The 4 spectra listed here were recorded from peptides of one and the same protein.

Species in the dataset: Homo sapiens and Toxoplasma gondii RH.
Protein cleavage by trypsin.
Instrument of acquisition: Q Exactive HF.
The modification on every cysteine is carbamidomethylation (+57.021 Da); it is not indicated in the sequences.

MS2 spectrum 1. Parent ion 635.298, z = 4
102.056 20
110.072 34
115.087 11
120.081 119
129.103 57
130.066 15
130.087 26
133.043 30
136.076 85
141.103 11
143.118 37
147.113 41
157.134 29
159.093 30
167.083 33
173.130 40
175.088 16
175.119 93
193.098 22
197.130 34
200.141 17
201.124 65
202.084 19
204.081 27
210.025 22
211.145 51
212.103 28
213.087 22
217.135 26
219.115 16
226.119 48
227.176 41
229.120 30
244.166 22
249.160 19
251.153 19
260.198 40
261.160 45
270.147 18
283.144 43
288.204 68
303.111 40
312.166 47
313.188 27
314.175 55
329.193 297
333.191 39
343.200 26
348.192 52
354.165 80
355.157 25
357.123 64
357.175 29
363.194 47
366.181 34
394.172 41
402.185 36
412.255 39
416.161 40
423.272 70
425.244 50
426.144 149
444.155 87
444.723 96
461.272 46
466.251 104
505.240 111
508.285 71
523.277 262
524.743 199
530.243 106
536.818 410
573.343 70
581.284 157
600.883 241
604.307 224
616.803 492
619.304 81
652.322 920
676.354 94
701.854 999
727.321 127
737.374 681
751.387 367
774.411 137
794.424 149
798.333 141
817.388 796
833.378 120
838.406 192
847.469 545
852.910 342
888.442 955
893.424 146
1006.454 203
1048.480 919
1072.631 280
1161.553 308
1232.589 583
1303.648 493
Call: EMNSLSTAACAVAALCHDIGHPGR [99%]
Peaks accounted for: 701.854 y13²⁺; 888.442 y8; 652.322 y12²⁺; 1048.480 y9; 817.388 y15²⁺; 737.374 y14²⁺; 1232.589 y11; 1303.648 y12; 616.803 y11²⁺; 751.387 y7; 852.910 y16²⁺; 1161.553 y10; 329.193 y3; 523.277 y5; 524.743 y9²⁺; 581.284 y10²⁺; 466.251 y4; 444.723 y8²⁺; 175.119 y1; 444.155 b4-H2O; 201.124 internal SL; 357.123 b3-H2O; 312.166 y3-NH3; 173.130 internal SL-CO; 303.111 internal AAC; 402.185 internal ACAV; 366.181 internal HDI; 110.072 immonium H; 229.120 internal DI; 133.043 immonium C(cam); 313.188 internal AVAA; 102.056 a1; 202.084 internal NS

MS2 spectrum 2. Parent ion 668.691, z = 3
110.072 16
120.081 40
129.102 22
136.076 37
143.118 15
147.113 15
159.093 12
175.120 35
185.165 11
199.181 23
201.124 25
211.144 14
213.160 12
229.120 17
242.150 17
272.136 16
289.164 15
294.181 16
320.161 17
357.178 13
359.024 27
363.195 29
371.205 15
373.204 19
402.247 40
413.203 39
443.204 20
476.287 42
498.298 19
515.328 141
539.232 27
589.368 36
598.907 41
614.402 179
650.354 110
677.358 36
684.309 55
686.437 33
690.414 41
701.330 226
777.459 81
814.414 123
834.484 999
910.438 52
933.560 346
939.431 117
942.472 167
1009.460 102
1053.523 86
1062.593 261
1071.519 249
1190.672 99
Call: KCPDTVLQEVGYVLLNR [99%]
Peaks accounted for: 834.484 y7; 933.560 y8; 1062.593 y9; 1071.519 b9; 701.330 b6; 614.402 y5; 942.472 b8; 515.328 y4; 814.414 b7; 1190.672 y10; 1053.523 b9-H2O; 777.459 y6; 684.309 b6-NH3; 402.247 y3; 413.203 internal PDTV; 136.076 immonium Y; 175.120 y1; 201.124 internal TV; 498.298 y4-NH3; 242.150 internal LQ; 229.120 internal EV; 320.161 internal VGY; 272.136 y2-NH3; 289.164 y2; 357.178 internal QEV; 213.160 internal VL; 185.165 internal VL-CO

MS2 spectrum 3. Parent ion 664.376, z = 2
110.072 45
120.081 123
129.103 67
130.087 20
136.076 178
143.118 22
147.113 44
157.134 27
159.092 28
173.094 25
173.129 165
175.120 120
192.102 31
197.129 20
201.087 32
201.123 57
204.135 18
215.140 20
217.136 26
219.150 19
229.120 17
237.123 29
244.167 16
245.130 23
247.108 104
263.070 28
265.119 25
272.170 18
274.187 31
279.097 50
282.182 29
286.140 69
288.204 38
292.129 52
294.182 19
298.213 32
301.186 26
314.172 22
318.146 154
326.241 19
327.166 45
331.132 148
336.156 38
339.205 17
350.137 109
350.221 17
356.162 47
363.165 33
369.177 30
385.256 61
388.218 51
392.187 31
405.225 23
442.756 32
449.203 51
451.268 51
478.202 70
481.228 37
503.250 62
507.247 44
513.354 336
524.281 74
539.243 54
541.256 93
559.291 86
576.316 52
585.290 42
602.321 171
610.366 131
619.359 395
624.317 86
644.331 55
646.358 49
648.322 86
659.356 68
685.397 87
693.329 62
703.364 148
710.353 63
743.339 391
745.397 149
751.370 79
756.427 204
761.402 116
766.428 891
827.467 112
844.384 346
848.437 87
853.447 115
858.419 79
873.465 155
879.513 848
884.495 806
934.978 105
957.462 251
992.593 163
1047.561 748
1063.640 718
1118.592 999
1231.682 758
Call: YTALIFPALYR [99%]
Peaks accounted for: 766.428 y6; 879.513 y7; 1063.640 y9; 619.359 y5; 136.076 immonium Y; 992.593 y8; 318.146 b3-H2O; 120.081 immonium F; 175.120 y1; 247.108 b2-H2O; 451.268 y3; 336.156 b3; 298.213 internal ALI; 282.182 internal PAL; 237.123 a2; 265.119 b2
Likely also present: SLYDAVILAYGAAGDKPLR [z=3] - 201.123 b2; 288.204 y2; 385.256 y3; 513.354 y4; 685.397 y6; 884.495 y9; 1047.561 y10; 1118.592 y11; 1231.682 y12

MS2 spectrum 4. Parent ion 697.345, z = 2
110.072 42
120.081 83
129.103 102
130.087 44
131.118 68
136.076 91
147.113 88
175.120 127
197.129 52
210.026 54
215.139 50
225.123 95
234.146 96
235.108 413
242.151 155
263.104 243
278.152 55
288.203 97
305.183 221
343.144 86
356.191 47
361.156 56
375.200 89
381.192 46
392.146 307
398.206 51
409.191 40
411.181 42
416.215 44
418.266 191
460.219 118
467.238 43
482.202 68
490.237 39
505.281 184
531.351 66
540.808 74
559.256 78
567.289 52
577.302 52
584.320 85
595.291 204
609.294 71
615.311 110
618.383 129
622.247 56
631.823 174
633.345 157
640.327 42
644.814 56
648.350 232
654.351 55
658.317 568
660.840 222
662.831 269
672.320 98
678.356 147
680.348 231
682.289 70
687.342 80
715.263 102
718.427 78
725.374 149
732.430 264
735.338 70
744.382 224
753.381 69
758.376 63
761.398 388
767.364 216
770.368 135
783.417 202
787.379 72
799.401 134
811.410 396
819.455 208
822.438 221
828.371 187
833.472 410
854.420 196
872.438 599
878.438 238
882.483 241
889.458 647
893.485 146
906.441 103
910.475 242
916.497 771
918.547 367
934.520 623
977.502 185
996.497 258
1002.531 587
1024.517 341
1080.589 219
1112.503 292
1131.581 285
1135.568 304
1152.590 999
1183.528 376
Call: DFEIQQQNLMK [99%]
Peaks accounted for: 889.458 y7; 872.438 y7-NH3; 1002.531 y8; 235.108 a2; 761.398 y6; 392.146 b3; 1131.581 y9; 263.104 b2; 505.281 y4; 633.345 y5; 129.103 y1-H2O; 147.113 y1; 120.081 immonium F; 278.152 y2; 356.191 internal QNL; 130.087 y1-NH3

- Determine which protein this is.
  Phosphodiesterase (BN1205_010070, V4ZBC8, Toxoplasma gondii).

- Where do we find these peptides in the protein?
  YTALIFPALYR (424-434), KCPDTVLQEVGYVLLNR (640-656), EMNSLSTAACAVAALCHDIGHPGR (709-732), DFEIQQQNLMK (1029-1039).

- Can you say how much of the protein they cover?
  63 of the 1123 residues, or 6%.